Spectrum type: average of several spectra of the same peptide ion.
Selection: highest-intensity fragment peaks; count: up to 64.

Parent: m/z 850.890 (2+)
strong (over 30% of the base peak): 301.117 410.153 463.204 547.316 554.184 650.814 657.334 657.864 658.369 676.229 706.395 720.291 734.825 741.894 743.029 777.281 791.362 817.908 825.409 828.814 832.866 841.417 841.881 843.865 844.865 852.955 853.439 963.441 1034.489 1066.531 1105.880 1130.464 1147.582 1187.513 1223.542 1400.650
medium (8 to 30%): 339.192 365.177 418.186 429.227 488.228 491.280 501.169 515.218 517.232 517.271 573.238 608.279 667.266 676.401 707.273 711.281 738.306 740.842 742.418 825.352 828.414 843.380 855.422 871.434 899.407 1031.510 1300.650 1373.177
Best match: DGM[+15.9949]SFLASC[+57.0215]QNLVSR, 90%
Bonds covered: 4 of 14; Order taken from the database: D1-F5, C9-R15
Assigned peaks:
963.441: y8
1034.489: y9
1147.582: y10
554.184: b5
667.266: b6
738.306: b7
825.352: b8
720.291: b7-H2O
841.881: precursor-H2O++

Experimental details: Sampled organism(s): Zea mays. Fragmentation was done with CID.